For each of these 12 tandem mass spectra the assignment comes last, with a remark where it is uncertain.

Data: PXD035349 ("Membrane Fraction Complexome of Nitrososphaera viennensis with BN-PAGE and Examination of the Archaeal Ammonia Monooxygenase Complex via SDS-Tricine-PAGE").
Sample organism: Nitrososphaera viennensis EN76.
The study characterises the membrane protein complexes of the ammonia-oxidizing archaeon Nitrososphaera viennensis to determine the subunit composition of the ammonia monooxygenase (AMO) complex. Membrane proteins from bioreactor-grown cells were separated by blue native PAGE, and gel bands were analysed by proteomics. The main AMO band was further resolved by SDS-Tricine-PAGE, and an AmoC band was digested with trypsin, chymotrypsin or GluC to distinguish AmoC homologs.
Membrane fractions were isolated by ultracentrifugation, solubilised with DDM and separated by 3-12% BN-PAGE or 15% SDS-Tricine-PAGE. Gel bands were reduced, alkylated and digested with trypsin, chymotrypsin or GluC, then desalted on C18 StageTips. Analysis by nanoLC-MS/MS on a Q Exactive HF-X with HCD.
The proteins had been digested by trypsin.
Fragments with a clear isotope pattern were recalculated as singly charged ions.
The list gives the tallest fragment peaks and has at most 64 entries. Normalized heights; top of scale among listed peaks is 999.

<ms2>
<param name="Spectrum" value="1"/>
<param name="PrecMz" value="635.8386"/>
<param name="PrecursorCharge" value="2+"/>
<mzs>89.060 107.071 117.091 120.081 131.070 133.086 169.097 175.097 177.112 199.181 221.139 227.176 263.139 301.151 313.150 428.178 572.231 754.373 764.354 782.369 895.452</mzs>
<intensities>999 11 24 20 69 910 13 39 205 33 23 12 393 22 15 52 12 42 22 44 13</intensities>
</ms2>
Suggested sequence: LIPSQDSGPLPF - 75%; alternatively anything else - 25%
Ion assignments: imm(F) (120.081), a2 (199.181), b2 (227.176), y2 (263.139), b9 (895.452)

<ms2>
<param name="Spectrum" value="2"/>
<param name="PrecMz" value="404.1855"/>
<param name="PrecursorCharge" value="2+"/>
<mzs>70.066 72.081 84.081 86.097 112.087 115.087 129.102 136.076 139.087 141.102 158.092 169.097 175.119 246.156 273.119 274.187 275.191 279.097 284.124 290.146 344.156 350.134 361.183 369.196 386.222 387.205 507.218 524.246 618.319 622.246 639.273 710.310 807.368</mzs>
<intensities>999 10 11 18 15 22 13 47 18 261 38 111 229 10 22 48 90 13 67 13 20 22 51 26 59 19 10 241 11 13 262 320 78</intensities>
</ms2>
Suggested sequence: PADYADR - 99%
Formula: C34H50N10O13
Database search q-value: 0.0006
Protein match: Uncharacterized protein (NVIE_016740, A0A060HS03)
Ion assignments: imm(P) (70.066), imm(R-17) (112.087), imm(Y) (136.076), a2 (141.102), y1-17 (158.092), b2 (169.097), y1 (175.119), y2-17 (273.119), int(DY) (279.097), b3 (284.124), y2 (290.146), y3-17 (344.156), int(ADY) (350.134), y3 (361.183), y4-17 (507.218), y4 (524.246), y5-17 (622.246), y5 (639.273), y6 (710.310), precursor (807.368)

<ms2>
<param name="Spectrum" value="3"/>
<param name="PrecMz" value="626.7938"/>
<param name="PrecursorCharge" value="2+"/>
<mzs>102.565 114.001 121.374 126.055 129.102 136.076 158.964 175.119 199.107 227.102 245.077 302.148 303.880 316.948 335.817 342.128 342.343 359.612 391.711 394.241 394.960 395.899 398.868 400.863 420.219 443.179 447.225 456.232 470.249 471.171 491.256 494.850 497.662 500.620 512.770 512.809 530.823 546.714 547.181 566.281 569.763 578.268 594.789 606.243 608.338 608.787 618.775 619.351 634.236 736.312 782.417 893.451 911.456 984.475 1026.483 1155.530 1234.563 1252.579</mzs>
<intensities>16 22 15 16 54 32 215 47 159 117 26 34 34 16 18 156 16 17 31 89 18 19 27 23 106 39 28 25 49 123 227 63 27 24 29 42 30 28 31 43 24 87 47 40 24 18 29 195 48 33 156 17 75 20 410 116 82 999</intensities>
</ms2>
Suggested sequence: PEDEYKAGTSR - 99%
Formula: C52H81N15O21
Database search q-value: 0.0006
Protein match: ABC uptake transporter, substrate-binding protein (NVIE_024150, A0A060HND3)
Ion assignments: imm(Y) (136.076), y1 (175.119), a2 (199.107), b2 (227.102), int(ED) (245.077), b3 (342.128), y7^2+ (391.711), y4 (420.219), a4 (443.179), y8-18^2+ (447.225), y8^2+ (456.232), b4 (471.171), y5 (491.256), y10^2+ (578.268), a5 (606.243), y6 (619.351), b5 (634.236), y7 (782.417), y8-18 (893.451), y8 (911.456), y9 (1026.483), y10 (1155.530), precursor (1252.579)

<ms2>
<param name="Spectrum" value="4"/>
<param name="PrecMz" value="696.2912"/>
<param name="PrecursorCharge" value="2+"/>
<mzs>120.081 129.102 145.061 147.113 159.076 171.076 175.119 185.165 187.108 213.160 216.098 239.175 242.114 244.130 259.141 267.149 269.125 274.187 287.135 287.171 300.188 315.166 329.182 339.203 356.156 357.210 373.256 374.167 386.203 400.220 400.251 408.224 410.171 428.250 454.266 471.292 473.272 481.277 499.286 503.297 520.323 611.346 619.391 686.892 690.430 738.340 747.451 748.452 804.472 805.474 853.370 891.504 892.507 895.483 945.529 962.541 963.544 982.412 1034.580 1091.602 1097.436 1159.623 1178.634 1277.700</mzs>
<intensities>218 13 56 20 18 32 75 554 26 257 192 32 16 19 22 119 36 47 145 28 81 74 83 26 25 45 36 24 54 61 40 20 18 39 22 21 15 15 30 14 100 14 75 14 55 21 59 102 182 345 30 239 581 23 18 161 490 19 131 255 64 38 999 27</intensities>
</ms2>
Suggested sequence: FFDEN(deam)SNENFK - 80%; alternatively anything else - 20%
Ion assignments: imm(F) (120.081), y1-18 (129.102), y1 (147.113), a2 (267.149), y3 (408.224), b3 (410.171), y6 (738.340), y7 (853.370), y8 (982.412), y9 (1097.436)

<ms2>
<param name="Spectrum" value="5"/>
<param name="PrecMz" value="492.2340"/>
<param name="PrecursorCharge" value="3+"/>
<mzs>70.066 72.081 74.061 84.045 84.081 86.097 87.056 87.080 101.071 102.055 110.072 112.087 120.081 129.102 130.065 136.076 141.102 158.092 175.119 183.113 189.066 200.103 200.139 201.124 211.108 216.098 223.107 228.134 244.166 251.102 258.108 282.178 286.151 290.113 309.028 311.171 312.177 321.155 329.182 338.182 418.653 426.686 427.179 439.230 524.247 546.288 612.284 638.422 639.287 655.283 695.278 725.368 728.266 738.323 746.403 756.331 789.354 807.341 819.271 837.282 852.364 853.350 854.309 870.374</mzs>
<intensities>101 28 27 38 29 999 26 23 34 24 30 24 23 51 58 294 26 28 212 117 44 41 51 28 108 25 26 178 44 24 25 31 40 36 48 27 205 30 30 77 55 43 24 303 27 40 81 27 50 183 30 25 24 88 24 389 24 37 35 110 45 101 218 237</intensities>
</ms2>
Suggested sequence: YSEQELIGQN(deam)HR - 25%; alternatively anything else - 75%
Ion assignments: imm(E-18) (84.045), imm(L/I) (86.097), imm(Q) (101.071), imm(E) (102.055), imm(H) (110.072), imm(R-17) (112.087), imm(Y) (136.076), y1-17 (158.092), y1 (175.119), a2 (223.107), b2 (251.102), y2 (312.177), y5 (612.284), y6 (725.368)

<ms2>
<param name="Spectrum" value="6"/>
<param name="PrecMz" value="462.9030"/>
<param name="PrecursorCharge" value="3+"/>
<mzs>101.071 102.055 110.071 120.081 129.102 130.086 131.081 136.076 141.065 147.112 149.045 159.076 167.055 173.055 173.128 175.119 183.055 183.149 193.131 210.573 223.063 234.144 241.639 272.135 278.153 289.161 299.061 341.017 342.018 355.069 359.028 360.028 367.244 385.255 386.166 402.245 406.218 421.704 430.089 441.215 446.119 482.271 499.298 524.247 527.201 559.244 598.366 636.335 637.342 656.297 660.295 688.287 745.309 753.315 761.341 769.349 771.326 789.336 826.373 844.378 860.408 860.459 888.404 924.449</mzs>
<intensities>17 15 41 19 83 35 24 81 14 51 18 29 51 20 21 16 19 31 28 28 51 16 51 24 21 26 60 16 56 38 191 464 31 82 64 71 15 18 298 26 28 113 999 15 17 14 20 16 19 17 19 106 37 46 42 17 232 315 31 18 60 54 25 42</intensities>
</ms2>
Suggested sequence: N(deam)GTREETVPIRN - 99%
Formula: C56H95N19O22
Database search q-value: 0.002
Protein match: Proteasome subunit beta (psmB1, A0A060HGL0)
Ion assignments: imm(E) (102.055), int(GT-28) (131.081), int(GT-18) (141.065), int(GT) (159.076), b2 (173.055), y4-17^2+ (241.639), y2-17 (272.135), y2 (289.161), int(PIR) (367.244), b7-18^2+ (386.166), y3 (402.245), y7-17^2+ (406.218), y4-17 (482.271), y4 (499.298), b5 (559.244), y5 (598.366), y11^2+ (636.335), a6 (660.295), b6 (688.287), a7 (761.341), b7-18 (771.326), b7 (789.336), a8 (860.408), b8 (888.404)

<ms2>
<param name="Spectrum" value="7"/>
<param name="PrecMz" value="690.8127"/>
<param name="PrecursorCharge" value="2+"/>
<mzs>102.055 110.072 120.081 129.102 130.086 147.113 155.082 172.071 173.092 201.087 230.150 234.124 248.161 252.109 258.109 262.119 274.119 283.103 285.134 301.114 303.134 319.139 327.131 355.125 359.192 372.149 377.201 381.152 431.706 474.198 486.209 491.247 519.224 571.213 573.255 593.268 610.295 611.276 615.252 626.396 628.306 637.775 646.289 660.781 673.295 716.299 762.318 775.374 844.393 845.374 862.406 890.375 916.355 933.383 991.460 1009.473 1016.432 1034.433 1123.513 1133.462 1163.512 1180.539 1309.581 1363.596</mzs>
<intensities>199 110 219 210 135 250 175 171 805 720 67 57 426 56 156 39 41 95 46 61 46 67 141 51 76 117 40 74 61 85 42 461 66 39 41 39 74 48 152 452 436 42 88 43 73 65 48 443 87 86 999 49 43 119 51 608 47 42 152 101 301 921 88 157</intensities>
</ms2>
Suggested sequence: AEGNFSFHNETK - 99%
Formula: C60H85N17O21
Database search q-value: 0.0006
Protein match: Uncharacterized protein (NVIE_000620, A0A060HFU0)
Ion assignments: imm(E) (102.055), imm(H) (110.072), imm(F) (120.081), y1-18 (129.102), y1-17 (130.086), y1 (147.113), int(GN) (172.071), a2 (173.092), b2 (201.087), y2-18 (230.150), int(NF-28) (234.124), y2 (248.161), int(HN) (252.109), b3 (258.109), int(NF) (262.119), int(EGN-18) (283.103), int(FH) (285.134), int(EGN) (301.114), int(GNF) (319.139), b4-17 (355.125), y3-18 (359.192), b4 (372.149), y3 (377.201), int(HNE) (381.152), y7^2+ (431.706), int(SFHN) (486.209), y4 (491.247), b5 (519.224), y5-18 (610.295), y5-17 (611.276), y5 (628.306), y11-18^2+ (646.289), y6 (775.374), y7-18 (844.393), y7-17 (845.374), y7 (862.406), b8 (890.375), y8-18 (991.460), y8 (1009.473), y9 (1123.513), b10 (1133.462), y10-17 (1163.512), y10 (1180.539), y11 (1309.581)

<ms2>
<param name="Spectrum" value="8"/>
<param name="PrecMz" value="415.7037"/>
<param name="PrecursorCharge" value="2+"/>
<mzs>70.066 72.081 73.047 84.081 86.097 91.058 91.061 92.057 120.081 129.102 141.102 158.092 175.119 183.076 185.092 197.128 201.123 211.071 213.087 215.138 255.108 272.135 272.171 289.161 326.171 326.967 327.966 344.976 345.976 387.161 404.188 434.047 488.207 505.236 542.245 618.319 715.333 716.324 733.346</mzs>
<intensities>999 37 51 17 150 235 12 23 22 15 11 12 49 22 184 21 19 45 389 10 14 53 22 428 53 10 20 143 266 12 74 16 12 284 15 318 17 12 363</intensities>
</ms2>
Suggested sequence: PDITDNR - 99%
Formula: C33H55N11O14
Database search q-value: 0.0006
Protein match: Uncharacterized protein (NVIE_016740, A0A060HS03)
Ion assignments: imm(P) (70.066), imm(L/I) (86.097), y1-17 (158.092), y1 (175.119), a2 (185.092), int(IT-18) (197.128), b2 (213.087), int(IT) (215.138), y2-17 (272.135), y2 (289.161), b3 (326.171), y3-17 (387.161), y3 (404.188), y4-17 (488.207), y4 (505.236), b5 (542.245), y5 (618.319), y6-18 (715.333), y6-17 (716.324), y6 (733.346)

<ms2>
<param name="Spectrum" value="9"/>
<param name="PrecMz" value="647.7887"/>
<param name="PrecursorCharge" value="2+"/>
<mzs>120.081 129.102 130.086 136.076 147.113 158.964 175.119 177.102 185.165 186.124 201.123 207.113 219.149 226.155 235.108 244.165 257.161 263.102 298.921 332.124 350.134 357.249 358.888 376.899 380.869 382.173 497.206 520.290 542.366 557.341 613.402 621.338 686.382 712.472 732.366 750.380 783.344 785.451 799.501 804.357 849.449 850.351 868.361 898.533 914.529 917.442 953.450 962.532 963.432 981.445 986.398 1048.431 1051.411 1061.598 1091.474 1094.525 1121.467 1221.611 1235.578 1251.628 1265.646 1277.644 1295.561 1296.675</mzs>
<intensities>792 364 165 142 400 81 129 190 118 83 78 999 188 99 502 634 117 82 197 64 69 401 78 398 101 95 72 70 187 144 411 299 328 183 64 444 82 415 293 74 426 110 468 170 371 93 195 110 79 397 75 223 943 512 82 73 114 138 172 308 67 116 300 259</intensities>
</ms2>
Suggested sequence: FVGDGYQFDPK and a sodium ion in place of a proton (+21.982 Da), position not fixed by the fragments - 40%; alternatively anything else - 60%
Ion assignments: imm(F) (120.081), y1-18 (129.102), y1-17 (130.086), imm(Y) (136.076), y1 (147.113), a2 (219.149), y2-18 (226.155), y2 (244.165), y9 (1048.431), b9 (1051.411)

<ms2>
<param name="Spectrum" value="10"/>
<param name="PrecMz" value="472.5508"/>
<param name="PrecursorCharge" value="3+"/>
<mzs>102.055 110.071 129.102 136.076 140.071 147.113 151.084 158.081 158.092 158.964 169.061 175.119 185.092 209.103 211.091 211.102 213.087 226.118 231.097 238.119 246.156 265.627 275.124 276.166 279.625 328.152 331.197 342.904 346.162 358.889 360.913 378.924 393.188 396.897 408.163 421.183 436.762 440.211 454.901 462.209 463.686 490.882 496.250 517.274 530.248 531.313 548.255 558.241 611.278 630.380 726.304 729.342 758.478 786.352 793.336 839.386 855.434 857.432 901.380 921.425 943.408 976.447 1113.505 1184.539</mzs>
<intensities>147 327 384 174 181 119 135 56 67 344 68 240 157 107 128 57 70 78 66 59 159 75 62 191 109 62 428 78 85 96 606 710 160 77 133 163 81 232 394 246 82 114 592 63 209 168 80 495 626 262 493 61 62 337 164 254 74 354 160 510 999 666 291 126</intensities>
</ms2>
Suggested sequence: ETAHHLDDGYTR via the M+1 peak - 99%
Formula: C59H87N19O22
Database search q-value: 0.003
Protein match: Uncharacterized protein (NVIE_017820, A0A060HLE4)
Ion assignments: a1 (102.055), imm(H) (110.071), imm(Y) (136.076), y1-17 (158.092), y1 (175.119), int(AH) (209.103), b2-18 (213.087), b2 (231.097), int(HH) (275.124), y2 (276.166), b5-18^2+ (279.625), int(AHH) (346.162), b4-18 (421.183), y4 (496.250), y9-18^2+ (548.255), b5-18 (558.241), y5 (611.278), y6 (726.304), b7-18 (786.352), y7 (839.386), b8-18 (901.380), y8 (976.447), y9 (1113.505), y10 (1184.539)

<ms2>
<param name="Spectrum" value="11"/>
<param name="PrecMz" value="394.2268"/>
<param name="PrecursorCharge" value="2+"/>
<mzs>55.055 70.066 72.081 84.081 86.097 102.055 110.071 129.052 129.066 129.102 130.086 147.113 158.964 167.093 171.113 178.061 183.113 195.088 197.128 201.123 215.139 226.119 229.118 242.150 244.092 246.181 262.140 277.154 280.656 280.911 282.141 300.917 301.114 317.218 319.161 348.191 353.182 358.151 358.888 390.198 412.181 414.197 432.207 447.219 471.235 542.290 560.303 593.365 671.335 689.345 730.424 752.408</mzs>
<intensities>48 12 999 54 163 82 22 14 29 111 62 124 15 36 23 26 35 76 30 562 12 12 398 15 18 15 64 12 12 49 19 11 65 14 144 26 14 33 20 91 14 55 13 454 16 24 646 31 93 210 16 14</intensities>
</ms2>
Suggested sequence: GHYIAVK - 75%; alternatively anything else - 25%
Ion assignments: imm(V) (72.081), imm(K-17) (84.081), imm(L/I) (86.097), imm(H) (110.071), y1-18 (129.102), y1-17 (130.086), y1 (147.113), a2 (167.093), b2 (195.088), y2 (246.181), y3 (317.218), int(YIA) (348.191), b3 (358.151), b4 (471.235), y5 (593.365), y6 (730.424)

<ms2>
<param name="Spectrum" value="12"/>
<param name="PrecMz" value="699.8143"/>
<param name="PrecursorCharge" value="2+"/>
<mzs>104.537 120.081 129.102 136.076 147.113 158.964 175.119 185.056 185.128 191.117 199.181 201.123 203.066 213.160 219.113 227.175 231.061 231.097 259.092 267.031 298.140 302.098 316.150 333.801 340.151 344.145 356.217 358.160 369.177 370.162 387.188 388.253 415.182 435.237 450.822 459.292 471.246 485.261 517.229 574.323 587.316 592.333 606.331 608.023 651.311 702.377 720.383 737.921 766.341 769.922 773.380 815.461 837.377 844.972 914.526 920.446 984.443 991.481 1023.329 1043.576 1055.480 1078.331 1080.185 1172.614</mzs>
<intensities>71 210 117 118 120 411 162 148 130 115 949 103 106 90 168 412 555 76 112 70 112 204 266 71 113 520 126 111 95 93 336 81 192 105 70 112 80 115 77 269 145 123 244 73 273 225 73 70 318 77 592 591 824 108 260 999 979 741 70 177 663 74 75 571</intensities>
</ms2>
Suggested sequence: N(deam)DIAFADTDM(ox)LR - 98%
Formula: C58H91N15O23S
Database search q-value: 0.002
Protein match: Uncharacterized protein (NVIE_005910, A0A060HGU1)
Ion assignments: imm(F) (120.081), y1 (175.119), a2 (203.066), b2 (231.061), a3 (316.150), b3 (344.145), a4 (387.188), b4 (415.182), y3 (435.237), y5-64 (587.316), y5 (651.311), y6 (766.341), y7-64 (773.380), y7 (837.377), y8-64 (920.446), y8 (984.443), y9-64 (991.481), y9 (1055.480)